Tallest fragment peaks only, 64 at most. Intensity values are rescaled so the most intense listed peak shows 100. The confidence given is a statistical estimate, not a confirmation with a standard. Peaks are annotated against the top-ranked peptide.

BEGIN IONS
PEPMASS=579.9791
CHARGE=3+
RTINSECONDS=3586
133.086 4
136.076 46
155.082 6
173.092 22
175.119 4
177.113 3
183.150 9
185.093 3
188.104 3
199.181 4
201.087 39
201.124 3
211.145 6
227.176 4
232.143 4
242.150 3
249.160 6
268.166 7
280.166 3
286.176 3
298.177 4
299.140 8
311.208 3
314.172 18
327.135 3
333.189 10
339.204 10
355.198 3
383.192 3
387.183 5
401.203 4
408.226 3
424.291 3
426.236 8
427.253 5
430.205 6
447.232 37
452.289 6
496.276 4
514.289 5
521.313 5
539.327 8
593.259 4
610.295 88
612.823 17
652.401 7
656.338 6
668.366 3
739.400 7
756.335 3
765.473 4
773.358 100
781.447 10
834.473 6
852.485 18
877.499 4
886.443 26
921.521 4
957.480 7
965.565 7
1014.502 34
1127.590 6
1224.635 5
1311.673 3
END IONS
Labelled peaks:
175.119: y1
232.143: y2
333.189: y3
447.232: y4
610.295: y5
773.358: y6
387.183: y6 2+
886.443: y7
957.480: y8
1014.502: y9
1127.590: y10
1224.635: y11
612.823: y11 2+
1311.673: y12
656.338: y12 2+
201.087: b2
314.172: b3
427.253: b4
514.289: b5
781.447: b8
852.485: b9
965.565: b10
430.205: y4-NH3
756.335: y6-NH3
496.276: b5-H2O
834.473: b9-H2O
173.092: a2
286.176: a3
183.150: internal PL-CO
185.093: internal SP
199.181: internal IL-CO
201.124: internal LS
211.145: internal PL
227.176: internal IL
242.150: internal LGA
268.166: internal PLG
280.166: internal LSP-H2O
298.177: internal LSP
299.140: internal YY-CO
327.135: internal YY
339.204: internal PLGA
355.198: internal SPLG
452.289: internal PLGAL
136.076: imm(Y)
Call: AEILSPLGALYYNTGR 0.99
Modifications: none; Molecular formula: C79H124N20O24; Matched intensity: 87%; Taxon: Homo sapiens; Order taken from the database: A1-E2

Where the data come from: Sample: Homo sapiens. The digestion used trypsin. Fragmentation mode: HCD.